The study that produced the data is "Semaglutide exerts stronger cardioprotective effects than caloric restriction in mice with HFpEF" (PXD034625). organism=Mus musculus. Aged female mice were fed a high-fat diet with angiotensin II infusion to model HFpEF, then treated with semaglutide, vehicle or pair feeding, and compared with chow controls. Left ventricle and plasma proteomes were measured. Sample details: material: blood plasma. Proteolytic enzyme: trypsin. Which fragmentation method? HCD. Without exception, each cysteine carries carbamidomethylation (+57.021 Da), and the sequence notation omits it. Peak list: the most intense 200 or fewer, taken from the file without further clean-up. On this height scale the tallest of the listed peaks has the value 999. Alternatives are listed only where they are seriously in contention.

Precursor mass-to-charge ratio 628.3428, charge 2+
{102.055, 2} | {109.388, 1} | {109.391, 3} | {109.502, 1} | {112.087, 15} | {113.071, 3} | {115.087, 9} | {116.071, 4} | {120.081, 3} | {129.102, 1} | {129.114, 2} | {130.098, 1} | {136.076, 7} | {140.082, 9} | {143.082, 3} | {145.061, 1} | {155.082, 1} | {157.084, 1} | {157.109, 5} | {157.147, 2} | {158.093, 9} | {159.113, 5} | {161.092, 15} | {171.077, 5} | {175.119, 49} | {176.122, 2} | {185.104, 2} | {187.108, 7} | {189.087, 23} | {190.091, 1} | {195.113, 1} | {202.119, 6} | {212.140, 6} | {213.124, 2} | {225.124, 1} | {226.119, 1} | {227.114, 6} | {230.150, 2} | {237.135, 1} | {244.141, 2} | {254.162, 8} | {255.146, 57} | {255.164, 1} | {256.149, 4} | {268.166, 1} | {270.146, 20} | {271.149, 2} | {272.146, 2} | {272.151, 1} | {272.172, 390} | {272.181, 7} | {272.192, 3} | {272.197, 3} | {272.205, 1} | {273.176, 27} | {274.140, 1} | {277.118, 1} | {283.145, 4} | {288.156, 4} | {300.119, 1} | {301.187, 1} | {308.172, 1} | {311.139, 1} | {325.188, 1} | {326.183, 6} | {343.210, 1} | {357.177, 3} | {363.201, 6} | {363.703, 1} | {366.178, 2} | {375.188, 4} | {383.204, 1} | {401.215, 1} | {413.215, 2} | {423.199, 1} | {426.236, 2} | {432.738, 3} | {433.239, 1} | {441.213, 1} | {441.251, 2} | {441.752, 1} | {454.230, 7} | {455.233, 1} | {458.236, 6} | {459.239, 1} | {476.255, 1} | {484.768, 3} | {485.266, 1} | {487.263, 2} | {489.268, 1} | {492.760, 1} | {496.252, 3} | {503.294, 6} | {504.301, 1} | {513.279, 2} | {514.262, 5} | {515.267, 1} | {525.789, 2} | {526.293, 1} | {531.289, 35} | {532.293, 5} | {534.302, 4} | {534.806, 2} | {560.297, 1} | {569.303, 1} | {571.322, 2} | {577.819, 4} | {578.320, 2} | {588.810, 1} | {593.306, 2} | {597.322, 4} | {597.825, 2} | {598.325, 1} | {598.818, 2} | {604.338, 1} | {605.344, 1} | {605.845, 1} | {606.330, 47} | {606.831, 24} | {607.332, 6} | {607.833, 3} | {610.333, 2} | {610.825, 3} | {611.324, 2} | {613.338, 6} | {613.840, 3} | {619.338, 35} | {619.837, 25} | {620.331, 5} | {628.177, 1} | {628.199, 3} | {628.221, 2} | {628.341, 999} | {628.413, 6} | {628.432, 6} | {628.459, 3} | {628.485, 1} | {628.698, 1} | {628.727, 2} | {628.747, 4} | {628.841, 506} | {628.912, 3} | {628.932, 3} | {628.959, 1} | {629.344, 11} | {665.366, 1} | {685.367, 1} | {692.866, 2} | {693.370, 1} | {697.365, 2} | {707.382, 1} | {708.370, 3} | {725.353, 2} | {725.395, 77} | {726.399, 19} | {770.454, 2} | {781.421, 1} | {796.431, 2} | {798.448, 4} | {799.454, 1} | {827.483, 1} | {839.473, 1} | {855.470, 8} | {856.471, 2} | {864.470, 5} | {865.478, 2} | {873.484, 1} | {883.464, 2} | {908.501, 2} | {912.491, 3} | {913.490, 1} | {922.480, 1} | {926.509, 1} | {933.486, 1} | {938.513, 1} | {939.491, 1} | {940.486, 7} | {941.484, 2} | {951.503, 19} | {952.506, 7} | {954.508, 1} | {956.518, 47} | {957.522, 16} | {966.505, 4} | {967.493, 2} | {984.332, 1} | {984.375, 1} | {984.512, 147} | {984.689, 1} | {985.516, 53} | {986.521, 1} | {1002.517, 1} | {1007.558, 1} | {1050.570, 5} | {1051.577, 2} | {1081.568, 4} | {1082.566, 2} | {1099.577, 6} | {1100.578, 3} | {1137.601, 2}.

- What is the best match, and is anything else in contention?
  TSVSRPGLGEPR 99%

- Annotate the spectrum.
  628.341 (precursor^2+), 272.172 (y2), 984.512 (b10), 725.395 (y7), 255.146 (y2-NH3), 985.516 (b10 13C), 175.119 (y1), 956.518 (a10), 619.338 (precursor-H2O^2+), 531.289 (b5), 619.837 (precursor-H2O^2+ 13C), 189.087 (b2), 270.146 (b3-H2O), 951.503 (y9-NH3), 726.399 (y7 13C), 957.522 (a10 13C), 112.087 (Imm-R-NH3), 161.092 (a2), 158.093 (y1-NH3), 855.470 (b9), 254.162 (y2-H2O), 454.230 (internal PGLGE), 187.108 (internal SV), 952.506 (y9-NH3 13C), 458.236 (y4), 363.201 (y7^2+), 503.294 (a5), 159.113 (internal SV-CO), 157.109 (y1-H2O), 1050.570 (y10-NH3), 171.077 (b2-H2O), 532.293 (b5 13C), 514.262 (b5-NH3), 864.470 (y8-NH3), 966.505 (b10-H2O), 577.819 (y11^2+), 1081.568 (b11), 288.156 (b3), 375.188 (b4), 256.149 (y2-NH3 13C), 798.448 (b8), 534.302 (y10^2+), 484.768 (y9^2+), 357.177 (b4-H2O), 708.370 (y7-NH3), 432.738 (y8-NH3^2+), 967.493 (b10-NH3), 1051.577 (y10-NH3 13C), 525.789 (y10-NH3^2+), 441.251 (y8^2+), 856.471 (b9 13C), 770.454 (a8), 578.320 (y11^2+ 13C), 610.333 (b6-H2O), 1082.566 (b11 13C), 102.055 (Imm-E), 571.322 (y5), 513.279 (b5-H2O), 534.806 (y10^2+ 13C), 865.478 (y8-NH3 13C), 244.141 (internal SR), 176.122 (y1 13C), 1137.601 (y11-NH3), 129.114 (Imm-R), 271.149 (b3-H2O 13C), 569.303 (y11-NH3^2+), 401.215 (y3), 268.166 (internal PGL), 707.382 (y7-H2O), 685.367 (b7), 363.703 (y7^2+ 13C), 155.082 (internal PG), 492.760 (b10^2+), 455.233 (internal PGLGE 13C), 485.266 (y9^2+ 13C), 383.204 (y3-H2O), 799.454 (b8 13C), 476.255 (y9-NH3^2+), 325.188 (internal PGLG), 433.239 (y8-NH3^2+ 13C), 459.239 (y4 13C), 255.164 (y2-H2O 13C), 274.140 (internal SVS), 190.091 (b2 13C), 504.301 (a5 13C), 343.210 (internal VSR), 781.421 (b8-NH3), 986.521 (b10 13C2), 441.752 (y8^2+ 13C), 526.293 (y10-NH3^2+ 13C), 515.267 (b5-NH3 13C), 441.213 (y4-NH3)